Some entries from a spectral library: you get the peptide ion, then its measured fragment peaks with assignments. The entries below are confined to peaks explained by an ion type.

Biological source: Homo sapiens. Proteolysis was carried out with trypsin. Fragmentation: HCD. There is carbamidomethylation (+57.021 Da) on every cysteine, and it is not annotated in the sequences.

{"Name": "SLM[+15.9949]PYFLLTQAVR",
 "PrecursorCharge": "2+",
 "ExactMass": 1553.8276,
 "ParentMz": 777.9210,
 "data": {"120.081": [0.049, "Imm-F"],"136.076": [0.030, "Imm-Y"],"173.129": [0.052, "a2"],"175.120": [0.022, "y1"],"201.124": [0.036, "b2"],"233.128": [0.032, "internal PY-CO"],"261.124": [0.027, "internal PY"],"284.160": [0.037, "b3-CH4SO"],"345.225": [0.030, "y3"],"348.159": [0.121, "b3"],"408.193": [0.046, "internal PYF"],"574.330": [0.123, "y5"],"634.360": [0.027, "internal PYFLL"],"668.855": [0.076, "y11-H2O++"],"677.863": [0.045, "y11++"],"687.407": [0.158, "y6"],"745.923": [0.136, "parent-CH4SO++"],"755.356": [0.027, "b6"],"800.503": [0.163, "y7"],"947.564": [0.139, "y8"],"1207.683": [1.000, "y10"]}}
Probability: 99%